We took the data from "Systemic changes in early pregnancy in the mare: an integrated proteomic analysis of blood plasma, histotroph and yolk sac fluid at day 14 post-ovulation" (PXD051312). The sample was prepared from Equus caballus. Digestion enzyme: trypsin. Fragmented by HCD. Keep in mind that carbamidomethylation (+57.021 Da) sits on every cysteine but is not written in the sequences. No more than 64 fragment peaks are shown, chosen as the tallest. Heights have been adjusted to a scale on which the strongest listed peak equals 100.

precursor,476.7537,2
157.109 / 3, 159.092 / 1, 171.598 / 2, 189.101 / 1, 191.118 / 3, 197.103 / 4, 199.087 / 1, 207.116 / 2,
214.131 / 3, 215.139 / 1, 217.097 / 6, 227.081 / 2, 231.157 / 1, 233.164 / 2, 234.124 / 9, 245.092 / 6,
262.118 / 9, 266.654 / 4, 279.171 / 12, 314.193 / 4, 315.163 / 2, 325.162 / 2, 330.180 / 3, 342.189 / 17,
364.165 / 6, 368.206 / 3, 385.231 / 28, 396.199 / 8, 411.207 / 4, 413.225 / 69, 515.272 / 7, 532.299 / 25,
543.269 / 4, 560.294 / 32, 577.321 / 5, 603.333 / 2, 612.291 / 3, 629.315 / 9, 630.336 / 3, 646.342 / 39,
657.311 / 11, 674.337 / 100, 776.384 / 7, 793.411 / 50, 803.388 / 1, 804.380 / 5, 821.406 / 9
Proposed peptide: RGQAFNFL - 99%
Formula: C44H65N13O11 | Precursor mass error: +0.2 ppm | Intensity explained: 84% | Backbone bonds with an ion: 6 of 7 | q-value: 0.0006 | Protein match: protein-glutamine gamma-glutamyltransferase (TGM3, F6YMM5) | Protein positions: 34-41 | Observed mass: 951.493 Da | Peptide ends: one end was not made by the enzyme
Identified fragments:
197.103: b2-NH3
207.116: b4++
214.131: b2
234.124: internal-FN-CO
262.118: internal-FN
279.171: y2
314.193: a3
325.162: b3-NH3
342.189: b3
385.231: a4
396.199: b4-NH3
411.207: b7++
413.225: b4
532.299: a5
543.269: b5-NH3
560.294: b5
646.342: a6
657.311: b6-NH3
674.337: b6
793.411: a7
803.388: b7-H2O
804.380: b7-NH3
821.406: b7